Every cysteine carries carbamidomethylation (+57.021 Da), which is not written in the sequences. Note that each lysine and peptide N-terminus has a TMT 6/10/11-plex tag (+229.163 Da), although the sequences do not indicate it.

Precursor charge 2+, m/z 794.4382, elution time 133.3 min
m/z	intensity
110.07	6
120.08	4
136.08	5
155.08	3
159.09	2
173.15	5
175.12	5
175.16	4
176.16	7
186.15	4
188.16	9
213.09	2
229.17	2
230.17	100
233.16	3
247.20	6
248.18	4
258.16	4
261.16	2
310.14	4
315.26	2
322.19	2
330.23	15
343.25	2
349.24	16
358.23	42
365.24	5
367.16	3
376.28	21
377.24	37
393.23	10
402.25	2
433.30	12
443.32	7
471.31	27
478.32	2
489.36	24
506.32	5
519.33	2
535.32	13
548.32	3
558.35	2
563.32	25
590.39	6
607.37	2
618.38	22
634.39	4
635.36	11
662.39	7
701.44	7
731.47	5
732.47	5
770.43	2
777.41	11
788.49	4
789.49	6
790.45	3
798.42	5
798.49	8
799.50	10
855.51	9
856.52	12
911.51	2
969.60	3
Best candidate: YLEYLEDGK (90%)
PTMs: only the fixed ones
Formula: C68[13C]8H116N12[15N]2O22
Calculated monoisotopic mass: 1586.8598 Da
Share of listed intensity explained: 32%
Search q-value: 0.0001
Precursor neutral mass: 1586.862 Da
Interpreted peaks:
136.08 → immonium Y
230.17 → cleaved tag
365.24 → a1
376.28 → y1
393.23 → b1
433.30 → y2
478.32 → a2
506.32 → b2
548.32 → y3
607.37 → a3
635.36 → b3
770.43 → a4
790.45 → y5
798.42 → b4
911.51 → b5
Another precursor seems to contribute: QIFIGPPDIK/2 at m/z 793.49, with b2 471.31, y2 489.36, b3 618.38, y4 701.44, b4 731.47, b5 788.49, y5 798.49, y6 855.51

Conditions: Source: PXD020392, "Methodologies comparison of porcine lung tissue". The origin of the sample is Sus scrofa domesticus. Conditions of this sample: material: lung tissue; tmt mix: control and hydrogen sulfide inhalation lung samples; fraction: fraction 4. Peptides were produced with trypsin as the protease. MS instrument: Orbitrap Fusion Lumos | fragmentation: HCD.